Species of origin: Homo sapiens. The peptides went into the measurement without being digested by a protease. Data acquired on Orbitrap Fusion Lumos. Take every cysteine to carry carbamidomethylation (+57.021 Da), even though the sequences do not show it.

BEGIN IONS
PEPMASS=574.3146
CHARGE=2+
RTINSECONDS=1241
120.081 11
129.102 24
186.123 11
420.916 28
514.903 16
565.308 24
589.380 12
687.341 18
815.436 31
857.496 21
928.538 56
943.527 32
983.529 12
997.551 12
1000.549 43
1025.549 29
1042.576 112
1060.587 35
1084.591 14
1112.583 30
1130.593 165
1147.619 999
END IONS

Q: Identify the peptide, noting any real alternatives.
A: FGKKKGPNANS - confident, 99%

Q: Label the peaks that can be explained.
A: imm F = 120.081, precursor-H2O++ = 565.308, b5 = 589.380, y7 = 687.341, y8 = 815.436, b8 = 857.496, b9 = 928.538, y9 = 943.527, y10-NH3 = 983.529, y10 = 1000.549, b10-NH3 = 1025.549, b10 = 1042.576, precursor = 1147.619

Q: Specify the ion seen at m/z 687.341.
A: Assignment for m/z 687.341: y7, i.e. the last 7 residues (KGPNANS), charge 1+.